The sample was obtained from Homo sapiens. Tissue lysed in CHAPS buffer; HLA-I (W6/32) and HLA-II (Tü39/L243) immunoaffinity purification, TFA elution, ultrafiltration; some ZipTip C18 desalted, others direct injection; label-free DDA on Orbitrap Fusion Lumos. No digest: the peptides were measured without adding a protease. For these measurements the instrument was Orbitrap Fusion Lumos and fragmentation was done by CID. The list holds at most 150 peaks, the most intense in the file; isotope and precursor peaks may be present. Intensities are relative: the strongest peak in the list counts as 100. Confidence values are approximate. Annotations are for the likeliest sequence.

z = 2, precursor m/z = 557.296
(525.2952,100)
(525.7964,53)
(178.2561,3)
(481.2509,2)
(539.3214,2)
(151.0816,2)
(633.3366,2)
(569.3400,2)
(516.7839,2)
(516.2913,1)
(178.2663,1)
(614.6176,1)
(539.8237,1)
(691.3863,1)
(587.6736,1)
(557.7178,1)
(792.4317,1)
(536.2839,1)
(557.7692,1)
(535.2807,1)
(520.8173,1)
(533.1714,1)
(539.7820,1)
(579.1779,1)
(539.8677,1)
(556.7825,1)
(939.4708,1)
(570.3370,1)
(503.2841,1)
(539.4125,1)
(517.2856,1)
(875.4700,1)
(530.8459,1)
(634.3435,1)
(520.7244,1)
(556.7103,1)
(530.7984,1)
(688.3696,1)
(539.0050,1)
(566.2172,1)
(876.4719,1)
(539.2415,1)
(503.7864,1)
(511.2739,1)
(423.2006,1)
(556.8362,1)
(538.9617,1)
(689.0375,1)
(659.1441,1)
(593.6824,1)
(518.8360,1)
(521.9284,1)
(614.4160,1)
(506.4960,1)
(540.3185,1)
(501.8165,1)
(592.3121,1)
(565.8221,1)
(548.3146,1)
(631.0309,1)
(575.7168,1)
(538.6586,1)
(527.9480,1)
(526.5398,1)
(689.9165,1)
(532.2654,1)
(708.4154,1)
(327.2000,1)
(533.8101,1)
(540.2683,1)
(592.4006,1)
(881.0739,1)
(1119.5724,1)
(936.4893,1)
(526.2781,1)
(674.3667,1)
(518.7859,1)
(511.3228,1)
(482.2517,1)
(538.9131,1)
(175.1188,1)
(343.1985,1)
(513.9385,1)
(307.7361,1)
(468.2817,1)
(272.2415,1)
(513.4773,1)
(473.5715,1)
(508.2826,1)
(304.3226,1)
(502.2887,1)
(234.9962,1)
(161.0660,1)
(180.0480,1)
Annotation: 525.2952 [precursor-CH4SO++], 525.7964 [precursor-CH4SO++ M+1], 481.2509 [b4+], 633.3366 [y5+], 569.3400 [y5-CH4SO+], 691.3863 [b6+], 792.4317 [b7+], 536.2839 [y4+], 939.4708 [b8+], 875.4700 [b8-CH4SO+], 634.3435 [y5+ M+1], 876.4719 [b8-CH4SO+ M+1], 423.2006 [y3+], 674.3667 [b6-NH3+], 482.2517 [b4+ M+1], 175.1188 [y1+]
Sequence: (pyro)-QVNRPLTM(ox)R, low